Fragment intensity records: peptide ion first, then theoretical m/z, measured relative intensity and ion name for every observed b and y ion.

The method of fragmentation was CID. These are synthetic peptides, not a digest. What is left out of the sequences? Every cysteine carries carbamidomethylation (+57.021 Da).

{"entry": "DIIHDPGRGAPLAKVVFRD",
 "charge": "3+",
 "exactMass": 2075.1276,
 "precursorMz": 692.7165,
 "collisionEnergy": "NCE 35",
 "MZ": [741.931, 867.974, 594.288, 799.444, 635.351, 924.516, 657.352, 947.567, 664.893, 522.814, 536.283, 721.399, 516.765, 763.446, 834.483, 770.933, 479.261, 1032.522, 1044.620, 437.214, 820.468, 1172.679, 565.291, 229.118, 904.464, 382.227, 894.002, 748.362, 481.246, 961.485, 474.287, 346.174, 342.202, 1313.696, 558.332, 1242.659, 240.134, 290.146, 1115.657, 318.179, 1129.575, 219.111, 1441.791],
 "rel": [100, 23, 22, 12, 12, 12, 10, 10, 8, 6, 6, 5, 5, 5, 4, 4, 4, 4, 3, 2, 2, 2, 2, 1, 1, 1, 1, 1, 1, 1, 1, 1, 1, 1, 1, 1, 1, 1, 1, 1, 1, 1, 1],
 "assignment": ["y14++", "y16++", "b5", "y15++", "y5", "y17++", "b13++", "y8", "y12++", "y9++", "y4", "b14++", "b10++", "y6", "y7", "b15++", "b4", "b10", "y9", "y3", "b16++", "y11", "b11++", "b2", "b8", "y6++", "b17++", "b7", "b9++", "b9", "y8++", "b6++", "b3", "b13", "y10++", "b12", "b4++", "y2", "y10", "y5++", "b11", "y3++", "b14"]}

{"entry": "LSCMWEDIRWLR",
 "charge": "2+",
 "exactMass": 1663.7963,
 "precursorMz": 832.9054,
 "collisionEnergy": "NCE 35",
 "MZ": [743.468, 587.312, 922.343, 474.282, 1490.692, 858.494, 1191.529, 732.847, 776.363, 361.154, 678.274, 807.316, 652.832, 630.383, 987.537, 429.751, 1377.608, 492.194, 1173.616, 1035.427, 288.203, 494.272, 596.268, 689.308, 1464.688, 1304.657],
 "rel": [100, 24, 20, 17, 16, 13, 12, 9, 9, 6, 6, 5, 4, 4, 4, 3, 3, 3, 3, 3, 2, 1, 1, 1, 1, 1],
 "assignment": ["y5", "y8++", "b7", "y3", "b11", "y6", "b9", "y10++", "y11++", "b3", "b5", "b6", "y9++", "y4", "y7", "y6++", "b10", "b4", "y8", "b8", "y2", "y7++", "b9++", "b10++", "y10", "y9"]}

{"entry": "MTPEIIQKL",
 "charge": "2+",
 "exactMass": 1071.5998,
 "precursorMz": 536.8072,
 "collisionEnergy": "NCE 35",
 "MZ": [420.763, 840.519, 233.095, 471.260, 471.287, 813.417, 572.275, 685.359, 941.512, 941.567, 501.340, 260.197, 614.424, 388.255, 459.191, 743.466, 330.148, 372.237, 307.715, 251.173],
 "rel": [100, 34, 10, 10, 10, 6, 5, 4, 4, 4, 3, 3, 2, 2, 1, 1, 1, 1, 1, 1],
 "assignment": ["y7++", "y7", "b2", "b8++", "y8++", "b7", "b5", "b6", "b8", "y8", "y4", "y2", "y5", "y3", "b4", "y6", "b3", "y6++", "y5++", "y4++"]}

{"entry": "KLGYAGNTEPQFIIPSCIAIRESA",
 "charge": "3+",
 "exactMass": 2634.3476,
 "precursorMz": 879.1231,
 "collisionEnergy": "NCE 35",
 "MZ": [766.909, 1103.551, 1087.549, 1087.569, 851.453, 710.367, 552.279, 462.231, 462.271, 1031.027, 1031.516, 646.352, 815.435, 1165.620, 995.509, 1216.635, 653.825, 934.463, 575.315, 1532.811, 608.821, 858.951, 665.363, 704.373, 1023.520, 1419.727, 805.420, 1329.719, 1006.499, 533.308, 1306.643, 919.467, 1273.657, 590.330, 460.237, 738.898, 966.498, 1159.574, 580.291, 1476.788, 516.261, 1629.864, 306.130, 1197.592, 267.158, 288.161, 1052.031, 403.214, 299.208, 380.222, 802.927],
 "rel": [100, 72, 36, 36, 34, 34, 25, 16, 16, 14, 14, 13, 12, 11, 10, 9, 8, 8, 7, 7, 5, 4, 3, 3, 3, 3, 3, 3, 2, 2, 2, 2, 2, 2, 2, 2, 1, 1, 1, 1, 1, 1, 1, 1, 1, 1, 1, 1, 1, 1, 1],
 "assignment": ["b14++", "y10", "y20++", "b20++", "y15++", "b13++", "y10++", "y4", "b4", "b19++", "b10", "y6", "b15++", "b21++", "b18++", "y11", "b12++", "b9", "y5", "b14", "y11++", "b16++", "y12++", "b7", "y18++", "b13", "b8", "y12", "y9", "b5", "b12", "y8", "b23++", "b6", "y8++", "y13++", "y17++", "b11", "b11++", "y13", "b10++", "b15", "y3", "y22++", "b5++", "y5++", "y19++", "b8++", "b3", "y7++", "y14++"]}

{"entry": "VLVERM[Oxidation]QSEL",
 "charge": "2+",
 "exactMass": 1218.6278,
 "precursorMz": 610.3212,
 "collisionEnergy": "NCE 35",
 "MZ": [544.774, 504.245, 1007.483, 872.466, 908.414, 959.498, 779.372, 213.160, 744.407, 560.787, 597.372, 1088.541, 348.177, 312.228, 441.271, 436.737, 623.271, 261.145, 476.235, 1120.567, 454.711, 299.190, 390.189],
 "rel": [100, 39, 33, 28, 23, 23, 13, 10, 9, 8, 6, 6, 5, 5, 5, 5, 4, 3, 3, 1, 1, 1, 1],
 "assignment": ["b9++", "y8++", "y8", "b7", "y7", "b8", "y6", "b2", "b6", "y9++", "b5", "b9", "y3", "b3", "b4", "b7++", "y5", "y2", "y4", "y9", "y7++", "b5++", "y6++"]}

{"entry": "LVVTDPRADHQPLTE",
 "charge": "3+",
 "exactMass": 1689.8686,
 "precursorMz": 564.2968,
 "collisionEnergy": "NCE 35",
 "MZ": [739.865, 582.294, 528.303, 690.331, 213.160, 772.415, 724.362, 789.400, 459.245, 312.228, 533.767, 721.891, 639.807, 587.304, 413.276, 455.717, 484.264, 665.349, 781.457, 426.751, 910.427, 852.494, 249.108, 362.192, 362.685, 420.198, 625.356, 839.389, 391.232, 967.521, 1163.580, 1232.638],
 "rel": [100, 50, 20, 12, 6, 6, 4, 3, 2, 2, 2, 2, 2, 1, 1, 1, 1, 1, 1, 1, 1, 1, 1, 1, 1, 1, 1, 1, 1, 1, 1, 1],
 "assignment": ["y13++", "y10++", "b5", "y12++", "b2", "b14++", "y6", "y14++", "y4", "b3", "y9++", "b13++", "y11++", "y5", "b4", "y8++", "b9++", "b12++", "b7", "b8++", "y8", "b8", "y2", "y3", "y6++", "y7++", "b6", "y7", "b7++", "b9", "y10", "b11"]}

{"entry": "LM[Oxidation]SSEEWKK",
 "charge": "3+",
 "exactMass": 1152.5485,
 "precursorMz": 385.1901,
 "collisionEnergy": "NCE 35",
 "MZ": [447.222, 520.740, 231.147, 261.127, 461.287, 403.706, 295.668, 564.233, 590.330, 147.113, 275.208, 348.159, 719.372, 504.229, 360.190, 693.276, 435.191, 806.404, 879.355, 893.436, 138.108],
 "rel": [100, 42, 9, 8, 7, 5, 4, 4, 4, 3, 3, 2, 2, 2, 2, 1, 1, 1, 1, 1, 1],
 "assignment": ["y7++", "y8++", "y3++", "b2", "y3", "y6++", "y4++", "b5", "y4", "y1", "y2", "b3", "y5", "b8++", "y5++", "b6", "b4", "y6", "b7", "y7", "y2++"]}